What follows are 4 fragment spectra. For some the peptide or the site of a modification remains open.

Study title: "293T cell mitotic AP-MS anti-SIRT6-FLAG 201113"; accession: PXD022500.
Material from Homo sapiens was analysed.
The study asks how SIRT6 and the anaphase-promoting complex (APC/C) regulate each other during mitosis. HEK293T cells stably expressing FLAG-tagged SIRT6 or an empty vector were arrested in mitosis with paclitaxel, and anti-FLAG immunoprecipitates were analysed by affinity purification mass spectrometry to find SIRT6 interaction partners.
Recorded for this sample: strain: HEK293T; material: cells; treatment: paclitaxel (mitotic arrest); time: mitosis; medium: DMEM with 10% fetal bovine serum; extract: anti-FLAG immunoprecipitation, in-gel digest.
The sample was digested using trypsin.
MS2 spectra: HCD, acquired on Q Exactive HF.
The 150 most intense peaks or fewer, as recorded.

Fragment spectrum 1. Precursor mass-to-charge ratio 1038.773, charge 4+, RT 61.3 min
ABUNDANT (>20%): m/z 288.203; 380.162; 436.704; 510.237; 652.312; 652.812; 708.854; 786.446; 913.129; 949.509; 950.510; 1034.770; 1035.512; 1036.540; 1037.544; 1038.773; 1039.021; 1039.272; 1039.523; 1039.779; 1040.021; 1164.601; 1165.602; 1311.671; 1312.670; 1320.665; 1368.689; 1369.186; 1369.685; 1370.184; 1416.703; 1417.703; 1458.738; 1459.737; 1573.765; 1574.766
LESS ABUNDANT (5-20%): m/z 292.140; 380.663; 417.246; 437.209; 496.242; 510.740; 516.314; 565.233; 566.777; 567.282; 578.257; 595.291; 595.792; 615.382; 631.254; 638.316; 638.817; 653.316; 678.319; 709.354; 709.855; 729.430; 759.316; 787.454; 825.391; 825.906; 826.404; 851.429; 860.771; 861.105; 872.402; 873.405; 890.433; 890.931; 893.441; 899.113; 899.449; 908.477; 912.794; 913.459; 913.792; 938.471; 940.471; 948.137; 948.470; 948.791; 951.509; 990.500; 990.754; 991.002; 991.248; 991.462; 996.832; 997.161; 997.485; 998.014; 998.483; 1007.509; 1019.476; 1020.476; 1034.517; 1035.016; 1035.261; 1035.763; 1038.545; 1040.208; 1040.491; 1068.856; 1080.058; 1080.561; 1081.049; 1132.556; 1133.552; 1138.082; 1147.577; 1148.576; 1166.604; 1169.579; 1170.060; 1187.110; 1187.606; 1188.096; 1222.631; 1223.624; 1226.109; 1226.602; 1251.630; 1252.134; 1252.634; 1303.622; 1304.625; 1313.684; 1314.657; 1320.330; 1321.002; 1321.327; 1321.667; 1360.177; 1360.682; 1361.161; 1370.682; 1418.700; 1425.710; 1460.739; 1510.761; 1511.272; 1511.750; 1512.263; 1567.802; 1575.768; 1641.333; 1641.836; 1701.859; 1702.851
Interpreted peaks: none made
Sequence: unknown

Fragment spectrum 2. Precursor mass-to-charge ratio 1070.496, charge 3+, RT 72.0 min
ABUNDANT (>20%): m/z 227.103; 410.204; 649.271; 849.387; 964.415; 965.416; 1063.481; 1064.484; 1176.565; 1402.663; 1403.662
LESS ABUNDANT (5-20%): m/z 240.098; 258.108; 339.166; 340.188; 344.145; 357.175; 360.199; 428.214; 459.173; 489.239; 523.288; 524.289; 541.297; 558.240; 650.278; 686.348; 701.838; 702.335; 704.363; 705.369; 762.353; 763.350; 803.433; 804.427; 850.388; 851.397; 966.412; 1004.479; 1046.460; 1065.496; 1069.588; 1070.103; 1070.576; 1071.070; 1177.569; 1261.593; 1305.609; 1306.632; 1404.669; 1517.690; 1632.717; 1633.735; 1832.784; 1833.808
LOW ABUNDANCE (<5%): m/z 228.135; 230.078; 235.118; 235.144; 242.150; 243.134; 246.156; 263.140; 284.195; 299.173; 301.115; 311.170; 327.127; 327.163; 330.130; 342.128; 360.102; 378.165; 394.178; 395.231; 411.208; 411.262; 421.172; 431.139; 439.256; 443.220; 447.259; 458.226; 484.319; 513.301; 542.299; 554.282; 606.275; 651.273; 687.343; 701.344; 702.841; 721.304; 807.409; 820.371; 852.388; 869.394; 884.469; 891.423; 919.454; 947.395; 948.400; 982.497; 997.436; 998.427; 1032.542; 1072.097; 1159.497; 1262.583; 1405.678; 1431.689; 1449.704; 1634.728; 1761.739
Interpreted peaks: none made
Sequence: unassigned

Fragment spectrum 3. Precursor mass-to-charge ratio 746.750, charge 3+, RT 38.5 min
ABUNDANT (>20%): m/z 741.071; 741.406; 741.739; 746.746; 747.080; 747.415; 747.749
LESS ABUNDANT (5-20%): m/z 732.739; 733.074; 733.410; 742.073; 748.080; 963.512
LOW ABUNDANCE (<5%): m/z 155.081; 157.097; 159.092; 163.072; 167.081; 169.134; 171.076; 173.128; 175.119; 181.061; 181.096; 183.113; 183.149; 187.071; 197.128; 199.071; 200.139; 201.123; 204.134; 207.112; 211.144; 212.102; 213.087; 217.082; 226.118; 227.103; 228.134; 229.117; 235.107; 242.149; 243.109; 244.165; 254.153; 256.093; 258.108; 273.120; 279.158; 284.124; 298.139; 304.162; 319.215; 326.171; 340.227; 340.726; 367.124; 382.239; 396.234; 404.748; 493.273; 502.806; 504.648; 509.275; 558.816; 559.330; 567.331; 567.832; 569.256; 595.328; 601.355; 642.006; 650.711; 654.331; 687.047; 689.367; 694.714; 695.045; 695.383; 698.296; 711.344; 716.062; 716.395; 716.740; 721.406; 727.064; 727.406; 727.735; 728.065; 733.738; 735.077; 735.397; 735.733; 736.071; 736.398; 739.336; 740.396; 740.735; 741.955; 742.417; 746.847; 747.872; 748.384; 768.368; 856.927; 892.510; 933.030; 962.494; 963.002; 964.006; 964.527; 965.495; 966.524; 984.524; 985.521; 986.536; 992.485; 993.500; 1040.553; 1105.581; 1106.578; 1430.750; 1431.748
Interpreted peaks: 163.07 (y2 +SG), 739.34 (y7), 992.49 (y9 +PR), 1105.58 (y10 +I), 1430.75 (y13 +PVE), 963.51 (y17²⁺), 694.71 (y18³⁺ +R), 340.23 (b5²⁺), 404.75 (b6²⁺ +E), 502.81 (b8²⁺ +PV), 567.33 (b9²⁺ +E), 273.12 (y3-H2O), 396.23 (b6-NH3²⁺), 558.82 (b9-NH3²⁺), 892.51 (b15-NH3²⁺), 741.07 (prec-NH3³⁺), 746.75 (prec³⁺), 326.17 (internal EPV), 567.83 (b9²⁺ M+1), 695.05 (y18³⁺ M+1), 695.38 (y18³⁺ M+2), 741.41 (prec-NH3³⁺ M+1), 741.74 (prec-NH3³⁺ M+2), 742.07 (prec-NH3³⁺ M+3), 747.08 (prec³⁺ M+1), 747.42 (prec³⁺ M+2), 747.75 (prec³⁺ M+3), 964.01 (y17²⁺ M+1), 1106.58 (y10 M+1), 1431.75 (y13 M+1)
Sequence: RRPLREPVEIPRPFGFQSG
Confidence: 0.90
Bonds covered: 9 of 18
Protein: Testis-specific Y-encoded-like protein 1 (TSPYL1, Q9H0U9)
Location: 419-437
Taxon: Homo sapiens

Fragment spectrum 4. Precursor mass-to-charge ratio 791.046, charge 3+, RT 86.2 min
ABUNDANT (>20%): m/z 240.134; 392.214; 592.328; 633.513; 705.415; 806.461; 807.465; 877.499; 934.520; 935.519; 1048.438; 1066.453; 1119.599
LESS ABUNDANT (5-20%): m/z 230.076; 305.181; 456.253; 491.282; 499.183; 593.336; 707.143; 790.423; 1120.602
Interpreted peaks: 592.33 (y6), 705.42 (y7 +L), 806.46 (y8 +T), 456.25 (b4), 593.34 (y6 M+1), 807.47 (y8 M+1)
Sequence: QDVLC(cam)LC(cam)FSPSEETLVASTSK
Confidence: 0.60